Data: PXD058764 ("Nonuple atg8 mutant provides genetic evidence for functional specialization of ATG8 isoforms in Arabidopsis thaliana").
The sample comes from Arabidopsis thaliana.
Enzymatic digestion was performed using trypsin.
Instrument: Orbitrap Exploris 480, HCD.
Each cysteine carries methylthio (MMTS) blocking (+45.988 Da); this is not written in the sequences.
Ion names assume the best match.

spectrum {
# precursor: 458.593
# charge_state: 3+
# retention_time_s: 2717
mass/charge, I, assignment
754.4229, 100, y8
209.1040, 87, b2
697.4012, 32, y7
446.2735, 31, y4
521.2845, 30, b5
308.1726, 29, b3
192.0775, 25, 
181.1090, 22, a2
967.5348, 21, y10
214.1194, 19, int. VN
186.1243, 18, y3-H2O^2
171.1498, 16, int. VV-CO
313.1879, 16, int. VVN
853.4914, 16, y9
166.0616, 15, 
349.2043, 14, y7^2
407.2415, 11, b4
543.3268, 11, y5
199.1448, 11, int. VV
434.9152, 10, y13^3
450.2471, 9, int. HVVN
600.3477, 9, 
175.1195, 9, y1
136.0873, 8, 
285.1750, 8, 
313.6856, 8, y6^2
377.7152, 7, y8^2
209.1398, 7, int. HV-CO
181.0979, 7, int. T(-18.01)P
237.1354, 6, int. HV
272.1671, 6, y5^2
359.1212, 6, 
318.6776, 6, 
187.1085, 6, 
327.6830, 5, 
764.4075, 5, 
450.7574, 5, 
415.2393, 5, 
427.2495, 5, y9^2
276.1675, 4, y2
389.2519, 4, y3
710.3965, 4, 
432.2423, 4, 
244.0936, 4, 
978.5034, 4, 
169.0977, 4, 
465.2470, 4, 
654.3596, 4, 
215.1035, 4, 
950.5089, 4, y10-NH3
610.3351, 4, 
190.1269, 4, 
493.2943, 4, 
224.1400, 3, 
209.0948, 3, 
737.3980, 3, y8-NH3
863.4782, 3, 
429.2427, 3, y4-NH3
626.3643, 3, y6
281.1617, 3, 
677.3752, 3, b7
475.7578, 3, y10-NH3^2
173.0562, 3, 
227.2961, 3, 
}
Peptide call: AHVVNVGAT(-18.01)PGLTR (probable, 90%)
PTMs: dehydration on T9
Theoretical neutral mass: 1372.7575 Da
Share of listed intensity explained: 78%
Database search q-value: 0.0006